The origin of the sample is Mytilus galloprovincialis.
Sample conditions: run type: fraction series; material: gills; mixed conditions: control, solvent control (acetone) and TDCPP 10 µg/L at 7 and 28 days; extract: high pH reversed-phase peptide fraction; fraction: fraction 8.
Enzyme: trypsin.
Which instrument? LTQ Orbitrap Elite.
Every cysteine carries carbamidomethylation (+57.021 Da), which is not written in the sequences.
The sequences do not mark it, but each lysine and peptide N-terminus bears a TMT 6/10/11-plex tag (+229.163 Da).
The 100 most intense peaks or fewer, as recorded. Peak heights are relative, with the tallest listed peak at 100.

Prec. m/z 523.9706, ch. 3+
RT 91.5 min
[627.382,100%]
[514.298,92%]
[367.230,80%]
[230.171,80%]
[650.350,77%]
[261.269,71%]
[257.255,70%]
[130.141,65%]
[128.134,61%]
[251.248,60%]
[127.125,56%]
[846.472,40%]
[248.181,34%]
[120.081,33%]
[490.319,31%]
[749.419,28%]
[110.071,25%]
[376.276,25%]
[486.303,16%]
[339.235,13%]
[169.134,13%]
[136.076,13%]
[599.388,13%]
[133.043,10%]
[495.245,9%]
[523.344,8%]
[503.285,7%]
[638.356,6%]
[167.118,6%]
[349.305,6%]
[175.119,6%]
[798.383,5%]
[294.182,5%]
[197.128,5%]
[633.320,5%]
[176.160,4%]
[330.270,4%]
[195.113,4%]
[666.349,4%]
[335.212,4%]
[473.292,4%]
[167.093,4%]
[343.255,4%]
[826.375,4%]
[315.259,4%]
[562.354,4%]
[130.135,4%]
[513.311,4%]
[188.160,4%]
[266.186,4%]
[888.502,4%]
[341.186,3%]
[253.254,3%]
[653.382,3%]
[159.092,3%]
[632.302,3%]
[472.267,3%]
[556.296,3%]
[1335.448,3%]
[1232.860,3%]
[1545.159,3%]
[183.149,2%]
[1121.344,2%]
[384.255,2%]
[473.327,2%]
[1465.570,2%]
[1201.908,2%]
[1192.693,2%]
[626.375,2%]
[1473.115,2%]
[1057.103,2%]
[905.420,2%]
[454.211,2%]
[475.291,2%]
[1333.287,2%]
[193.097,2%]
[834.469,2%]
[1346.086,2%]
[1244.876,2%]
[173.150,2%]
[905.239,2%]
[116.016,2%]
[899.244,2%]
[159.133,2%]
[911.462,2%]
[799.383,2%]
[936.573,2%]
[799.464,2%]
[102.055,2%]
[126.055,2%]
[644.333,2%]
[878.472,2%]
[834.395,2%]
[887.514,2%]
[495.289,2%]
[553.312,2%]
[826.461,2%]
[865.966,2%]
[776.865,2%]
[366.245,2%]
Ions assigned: 376.28: y1, 490.32: y2, 650.35: y3, 749.42: y4, 846.47: y5, 472.27: y6^2, 367.23: b1, 514.30: b2, 627.38: b3, 473.29: y2-NH3, 633.32: y3-NH3, 339.24: a1, 486.30: a2, 599.39: a3, 167.12: internal PP-CO, 169.13: internal PV-CO, 195.11: internal PP, 197.13: internal PV, 294.18: internal PPV, 454.21: internal PPVC, 110.07: Imm-H, 120.08: Imm-F, 133.04: Imm-C(cam), 230.17: whole tag, 127.13: reporter ion, 128.13: reporter ion, 130.14: reporter ion, 130.14: reporter ion
Peptide candidates:
1) HFLPPVCNK, almost certain
Matched intensity: 67% | Protein match: 3-hydroxyanthranilate 3,4-dioxygenase (MGAL_10B064668, A0A8B6H4A0) | Protein positions: 31-39 | Neutral mass: 1568.890 Da | Order taken from the database: none